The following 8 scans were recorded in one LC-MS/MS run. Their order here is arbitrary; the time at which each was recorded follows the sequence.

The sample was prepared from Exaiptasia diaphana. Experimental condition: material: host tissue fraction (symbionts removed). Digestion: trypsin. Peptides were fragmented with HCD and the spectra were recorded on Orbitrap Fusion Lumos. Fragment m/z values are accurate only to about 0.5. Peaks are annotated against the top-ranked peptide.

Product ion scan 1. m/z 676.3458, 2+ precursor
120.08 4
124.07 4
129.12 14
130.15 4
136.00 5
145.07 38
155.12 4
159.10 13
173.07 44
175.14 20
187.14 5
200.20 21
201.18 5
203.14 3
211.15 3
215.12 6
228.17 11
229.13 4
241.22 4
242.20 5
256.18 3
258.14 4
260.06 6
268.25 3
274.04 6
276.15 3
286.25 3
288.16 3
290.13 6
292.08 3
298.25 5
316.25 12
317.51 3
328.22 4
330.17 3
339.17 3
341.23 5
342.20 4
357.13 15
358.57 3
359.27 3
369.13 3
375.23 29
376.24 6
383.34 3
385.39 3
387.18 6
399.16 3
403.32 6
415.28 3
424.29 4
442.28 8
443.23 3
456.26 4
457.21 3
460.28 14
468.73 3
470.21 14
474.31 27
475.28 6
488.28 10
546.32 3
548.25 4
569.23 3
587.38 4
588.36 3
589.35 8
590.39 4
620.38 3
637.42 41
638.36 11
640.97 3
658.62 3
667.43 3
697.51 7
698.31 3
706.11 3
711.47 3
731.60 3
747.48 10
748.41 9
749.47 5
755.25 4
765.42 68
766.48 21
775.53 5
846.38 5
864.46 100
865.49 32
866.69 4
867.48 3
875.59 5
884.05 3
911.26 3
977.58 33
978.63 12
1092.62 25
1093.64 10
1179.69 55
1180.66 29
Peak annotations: 864.46 (y7) | 765.42 (y6) | 1179.69 (y10) | 173.07 (b2) | 637.42 (y5) | 145.07 (a2) | 977.58 (y8) | 865.49 (y7 M+1) | 1180.66 (y10 M+1) | 375.23 (b4) | 474.31 (y4) | 1092.62 (y9) | 766.48 (y6 M+1) | 175.14 (y1) | 357.13 (b4-H2O) | 460.28 (a5) | 470.21 (b5-H2O) | 978.63 (y8 M+1) | 638.36 (y5 M+1) | 488.28 (b5) | 1093.64 (y9 M+1) | 747.48 (y6-H2O) | 290.13 (y2) | 260.06 (b3) | 475.28 (y4 M+1) | 403.32 (y3) | 376.24 (b4 M+1) | 242.20 (b3-H2O) | 155.12 (b2-H2O) | 456.26 (y4-H2O) | 587.38 (b6) | 620.38 (y5-NH3)
Putative peptide: TASDIVQYALDR (confidence 99%)
Recorded at 53.9 min

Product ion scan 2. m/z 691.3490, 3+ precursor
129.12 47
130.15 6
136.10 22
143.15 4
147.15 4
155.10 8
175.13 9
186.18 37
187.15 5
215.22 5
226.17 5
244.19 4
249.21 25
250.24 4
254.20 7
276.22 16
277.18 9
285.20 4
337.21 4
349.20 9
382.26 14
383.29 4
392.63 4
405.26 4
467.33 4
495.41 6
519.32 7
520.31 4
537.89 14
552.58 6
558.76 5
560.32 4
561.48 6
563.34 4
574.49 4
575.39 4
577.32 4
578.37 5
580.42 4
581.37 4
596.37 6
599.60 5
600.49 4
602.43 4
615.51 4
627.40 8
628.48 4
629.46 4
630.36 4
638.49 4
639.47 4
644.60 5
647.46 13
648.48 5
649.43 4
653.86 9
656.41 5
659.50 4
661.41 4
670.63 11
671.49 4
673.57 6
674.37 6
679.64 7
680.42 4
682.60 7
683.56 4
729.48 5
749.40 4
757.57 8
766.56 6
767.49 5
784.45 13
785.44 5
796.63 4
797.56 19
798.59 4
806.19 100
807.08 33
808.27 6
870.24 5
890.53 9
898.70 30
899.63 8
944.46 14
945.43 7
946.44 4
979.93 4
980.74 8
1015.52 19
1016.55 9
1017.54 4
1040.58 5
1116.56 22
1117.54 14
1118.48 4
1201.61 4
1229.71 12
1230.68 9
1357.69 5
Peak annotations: 806.19 (y14++) | 898.70 (y16++) | 249.21 (a2) | 136.10 (immonium Y) | 1116.56 (y9) | 1015.52 (y8) | 276.22 (y2) | 1117.54 (y9 M+1) | 537.89 (y14+++) | 944.46 (y7) | 647.46 (y5) | 784.45 (y6) | 1229.71 (y10) | 175.13 (y1) | 1016.55 (y8 M+1) | 653.86 (y17+++) | 1230.68 (y10 M+1) | 757.57 (y13++) | 945.43 (y7 M+1) | 519.32 (y4) | 785.44 (y6 M+1) | 648.48 (y5 M+1) | 1357.69 (y11) | 405.26 (y3) | 615.51 (y10++)
Putative peptide: IYGKPGVQLTAC(+57.02)HQNETR (confidence 99%)
Recorded at 20.1 min

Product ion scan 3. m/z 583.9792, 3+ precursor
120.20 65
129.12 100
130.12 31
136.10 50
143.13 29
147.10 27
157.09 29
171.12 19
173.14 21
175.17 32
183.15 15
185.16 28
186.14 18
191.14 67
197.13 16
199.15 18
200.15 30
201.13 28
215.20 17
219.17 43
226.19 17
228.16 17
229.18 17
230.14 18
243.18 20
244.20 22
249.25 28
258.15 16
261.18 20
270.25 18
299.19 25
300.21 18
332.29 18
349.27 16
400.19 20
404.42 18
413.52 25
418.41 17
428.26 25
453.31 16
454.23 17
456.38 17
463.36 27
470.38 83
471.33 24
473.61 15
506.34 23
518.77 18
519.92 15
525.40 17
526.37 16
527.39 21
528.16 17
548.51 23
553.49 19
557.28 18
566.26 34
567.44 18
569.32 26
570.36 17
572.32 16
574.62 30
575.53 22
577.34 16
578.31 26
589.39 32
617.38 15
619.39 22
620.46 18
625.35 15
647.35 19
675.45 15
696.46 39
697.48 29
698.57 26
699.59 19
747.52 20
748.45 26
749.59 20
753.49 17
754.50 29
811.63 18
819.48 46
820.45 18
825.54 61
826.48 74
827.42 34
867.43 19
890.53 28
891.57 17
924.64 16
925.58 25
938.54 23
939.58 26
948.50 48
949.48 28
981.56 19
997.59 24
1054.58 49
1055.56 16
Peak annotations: 470.38 (y4) | 826.48 (b7) | 825.54 (y7) | 1054.58 (b9) | 696.46 (y6) | 827.42 (b7 M+1) | 175.17 (y1) | 578.31 (precursor-H2O+++) | 569.32 (b5) | 925.58 (b8) | 413.52 (y7++) | 471.33 (y4 M+1) | 527.39 (y9++) | 270.25 (b2) | 924.64 (y8) | 1055.56 (b9 M+1) | 453.31 (y4-NH3)
Putative peptide: LRPSDQEVELIGHTR (confidence 99%)
Recorded at 29.2 min

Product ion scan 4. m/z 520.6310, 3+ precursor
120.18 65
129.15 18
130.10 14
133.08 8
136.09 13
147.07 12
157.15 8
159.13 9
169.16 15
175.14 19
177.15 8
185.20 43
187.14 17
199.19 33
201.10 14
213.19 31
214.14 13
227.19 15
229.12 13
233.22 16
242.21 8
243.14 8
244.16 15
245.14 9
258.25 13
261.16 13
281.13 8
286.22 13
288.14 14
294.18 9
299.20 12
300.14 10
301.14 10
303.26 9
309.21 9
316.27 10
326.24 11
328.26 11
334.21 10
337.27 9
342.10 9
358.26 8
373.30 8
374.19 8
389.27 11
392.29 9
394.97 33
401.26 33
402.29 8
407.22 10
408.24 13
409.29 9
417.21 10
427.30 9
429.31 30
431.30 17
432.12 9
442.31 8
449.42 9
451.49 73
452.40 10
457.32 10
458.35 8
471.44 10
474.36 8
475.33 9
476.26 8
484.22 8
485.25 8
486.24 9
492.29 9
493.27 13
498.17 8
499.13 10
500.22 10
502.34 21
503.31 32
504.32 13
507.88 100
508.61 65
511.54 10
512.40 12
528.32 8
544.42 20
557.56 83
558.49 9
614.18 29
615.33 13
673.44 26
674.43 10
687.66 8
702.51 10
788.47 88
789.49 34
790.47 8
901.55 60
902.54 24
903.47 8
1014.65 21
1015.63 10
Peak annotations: 507.88 (y8++) | 788.47 (y6) | 557.56 (y9++) | 451.49 (y7++) | 120.18 (immonium F) | 508.61 (b9++) | 901.55 (y7) | 789.49 (y6 M+1) | 394.97 (y6++) | 614.18 (y10++) | 673.44 (y5) | 902.54 (y7 M+1) | 1014.65 (y8) | 544.42 (y4) | 175.14 (y1) | 431.30 (y3) | 187.14 (b2) | 286.22 (y2-NH3) | 1015.63 (y8 M+1) | 334.21 (b3) | 674.43 (y5 M+1) | 303.26 (y2) | 159.13 (a2) | 528.32 (b5-H2O) | 687.66 (y11++) | 157.15 (y1-H2O)
Putative peptide: EGFLVLLDELQKR (confidence 99%)
Recorded at 66.7 min

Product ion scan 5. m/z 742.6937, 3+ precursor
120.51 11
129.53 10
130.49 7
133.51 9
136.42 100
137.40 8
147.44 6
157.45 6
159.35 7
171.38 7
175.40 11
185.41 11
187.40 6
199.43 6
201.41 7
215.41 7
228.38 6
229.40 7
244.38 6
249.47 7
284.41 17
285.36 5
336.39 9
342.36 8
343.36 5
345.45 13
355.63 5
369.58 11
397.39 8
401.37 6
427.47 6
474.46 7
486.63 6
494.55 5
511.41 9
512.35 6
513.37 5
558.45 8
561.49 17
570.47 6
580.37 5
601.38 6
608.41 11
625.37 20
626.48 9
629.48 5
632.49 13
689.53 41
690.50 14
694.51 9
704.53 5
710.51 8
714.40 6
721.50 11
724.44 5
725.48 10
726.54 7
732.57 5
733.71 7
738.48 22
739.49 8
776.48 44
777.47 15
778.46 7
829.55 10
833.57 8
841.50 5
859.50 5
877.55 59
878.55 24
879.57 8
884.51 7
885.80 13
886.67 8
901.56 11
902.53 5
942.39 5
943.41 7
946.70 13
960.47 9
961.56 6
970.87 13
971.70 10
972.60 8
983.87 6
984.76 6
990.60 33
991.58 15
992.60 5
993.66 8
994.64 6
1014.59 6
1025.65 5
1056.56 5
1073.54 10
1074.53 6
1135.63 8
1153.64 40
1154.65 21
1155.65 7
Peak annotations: 136.42 (immonium Y) | 877.55 (y9) | 776.48 (y8) | 689.53 (y7) | 1153.64 (y11) | 990.60 (y10) | 878.55 (y9 M+1) | 1154.65 (y11 M+1) | 561.49 (y5) | 777.47 (y8 M+1) | 991.58 (y10 M+1) | 690.50 (y7 M+1) | 345.45 (y3) | 632.49 (y6) | 175.40 (y1) | 829.55 (b8-NH3) | 1073.54 (b10) | 960.47 (b9) | 336.39 (b3) | 833.57 (b16++) | 474.46 (y4) | 1074.53 (b10 M+1) | 961.56 (b9 M+1) | 714.40 (b7-H2O) | 601.38 (b6-H2O) | 732.57 (b7)
Putative peptide: DGYPADINNIYLTSGASEGIR (confidence 99%)
Recorded at 62.2 min

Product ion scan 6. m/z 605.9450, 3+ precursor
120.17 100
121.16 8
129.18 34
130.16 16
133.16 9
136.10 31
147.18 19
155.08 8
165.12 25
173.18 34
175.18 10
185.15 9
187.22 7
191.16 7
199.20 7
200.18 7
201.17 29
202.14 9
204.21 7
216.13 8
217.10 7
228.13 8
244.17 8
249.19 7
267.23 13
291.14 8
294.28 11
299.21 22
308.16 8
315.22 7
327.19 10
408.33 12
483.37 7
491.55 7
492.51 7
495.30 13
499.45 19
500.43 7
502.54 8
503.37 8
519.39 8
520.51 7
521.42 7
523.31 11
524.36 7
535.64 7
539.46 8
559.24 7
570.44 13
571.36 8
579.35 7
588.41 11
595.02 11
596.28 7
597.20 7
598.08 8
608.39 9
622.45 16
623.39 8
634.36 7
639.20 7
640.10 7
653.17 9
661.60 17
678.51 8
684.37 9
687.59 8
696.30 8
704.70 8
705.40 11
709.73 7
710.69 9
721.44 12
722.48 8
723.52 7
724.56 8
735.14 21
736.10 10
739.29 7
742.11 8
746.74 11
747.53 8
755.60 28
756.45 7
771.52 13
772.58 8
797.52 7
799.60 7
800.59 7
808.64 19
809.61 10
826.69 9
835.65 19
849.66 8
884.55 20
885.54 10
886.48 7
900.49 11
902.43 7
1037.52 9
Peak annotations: 120.17 (immonium F) | 173.18 (a2) | 129.18 (y1-H2O) | 201.17 (b2) | 735.14 (y12++) | 835.65 (b14++) | 808.64 (y13++) | 147.18 (y1) | 661.60 (y11++) | 622.45 (y5) | 495.30 (b4) | 721.44 (y6) | 408.33 (y3) | 523.31 (y4) | 849.66 (y7) | 623.39 (y5 M+1) | 739.29 (b6)
Putative peptide: AEFFDENNKVVDC(+57.02)TK (confidence 99%)
Recorded at 34.1 min

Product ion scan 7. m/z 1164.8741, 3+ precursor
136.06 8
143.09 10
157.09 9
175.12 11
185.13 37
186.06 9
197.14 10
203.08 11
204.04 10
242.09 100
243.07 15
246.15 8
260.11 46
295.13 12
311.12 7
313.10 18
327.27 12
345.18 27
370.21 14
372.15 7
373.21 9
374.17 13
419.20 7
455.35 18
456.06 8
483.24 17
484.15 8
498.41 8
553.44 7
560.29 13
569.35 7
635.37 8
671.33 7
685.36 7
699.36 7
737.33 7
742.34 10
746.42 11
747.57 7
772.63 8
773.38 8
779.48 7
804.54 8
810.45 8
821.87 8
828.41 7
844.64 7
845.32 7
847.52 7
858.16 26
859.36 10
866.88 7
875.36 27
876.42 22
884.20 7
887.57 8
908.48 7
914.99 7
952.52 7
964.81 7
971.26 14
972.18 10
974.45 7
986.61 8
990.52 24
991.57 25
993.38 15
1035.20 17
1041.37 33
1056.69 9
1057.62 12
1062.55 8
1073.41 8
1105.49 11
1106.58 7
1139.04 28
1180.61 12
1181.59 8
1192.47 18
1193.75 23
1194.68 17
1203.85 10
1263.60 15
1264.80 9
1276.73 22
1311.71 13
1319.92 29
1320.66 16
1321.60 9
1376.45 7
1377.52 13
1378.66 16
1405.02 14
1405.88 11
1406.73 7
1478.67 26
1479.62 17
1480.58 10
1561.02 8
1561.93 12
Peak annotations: 242.09 (b3-H2O) | 260.11 (b3) | 185.13 (b2-H2O) | 1319.92 (y22++) | 345.18 (a4) | 875.36 (y6) | 1478.67 (y12) | 990.52 (y7) | 1193.75 (y20-H2O++) | 1192.47 (y9) | 1479.62 (y12 M+1) | 1263.60 (y10) | 971.26 (y16++) | 1405.02 (y24++) | 374.17 (y3) | 1377.52 (y11) | 560.29 (y4) | 203.08 (b2) | 1105.49 (y8) | 746.42 (y5) | 175.12 (y1) | 742.34 (b8) | 157.09 (y1-H2O) | 373.21 (b4) | 246.15 (y2) | 1561.02 (y27++) | 136.06 (immonium Y) | 553.44 (y8++) | 747.57 (y5 M+1) | 1376.45 (y23++) | 685.36 (b7)
Putative peptide: DSGLPSQGLSFQYGDILHVTNASDDEWWQAR (confidence 99%)
Recorded at 76.5 min

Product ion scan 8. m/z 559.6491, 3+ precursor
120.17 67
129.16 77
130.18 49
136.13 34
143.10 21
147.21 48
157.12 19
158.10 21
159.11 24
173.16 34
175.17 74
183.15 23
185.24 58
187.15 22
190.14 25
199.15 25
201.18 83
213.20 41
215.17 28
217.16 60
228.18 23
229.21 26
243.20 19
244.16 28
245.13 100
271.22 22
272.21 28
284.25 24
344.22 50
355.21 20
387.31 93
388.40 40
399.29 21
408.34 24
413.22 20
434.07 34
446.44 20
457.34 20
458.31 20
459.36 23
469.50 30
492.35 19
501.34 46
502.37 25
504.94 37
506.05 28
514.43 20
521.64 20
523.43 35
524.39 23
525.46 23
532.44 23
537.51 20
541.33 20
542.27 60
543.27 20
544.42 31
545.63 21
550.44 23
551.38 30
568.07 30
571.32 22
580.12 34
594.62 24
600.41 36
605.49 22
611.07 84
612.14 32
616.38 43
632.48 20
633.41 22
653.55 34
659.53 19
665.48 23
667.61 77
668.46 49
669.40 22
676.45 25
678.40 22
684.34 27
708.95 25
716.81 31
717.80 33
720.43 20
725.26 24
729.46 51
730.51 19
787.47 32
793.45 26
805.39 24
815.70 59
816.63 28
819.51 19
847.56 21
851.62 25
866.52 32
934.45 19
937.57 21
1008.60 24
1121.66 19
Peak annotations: 245.13 (b2) | 611.07 (y11++) | 667.61 (y12++) | 175.17 (y1) | 217.16 (a2) | 729.46 (y6) | 344.22 (b3) | 501.34 (y4) | 616.38 (y5) | 504.94 (y9++) | 434.07 (y7++) | 866.52 (y7) | 716.81 (y13++) | 469.50 (y8++) | 793.45 (b8-H2O) | 1008.60 (y9) | 937.57 (y8) | 158.10 (y1-NH3) | 457.34 (b4) | 157.12 (y1-H2O) | 1121.66 (y10) | 730.51 (y6 M+1)
Putative peptide: DEVIVLAAHIDTPKR (confidence 99%)
Recorded at 41.1 min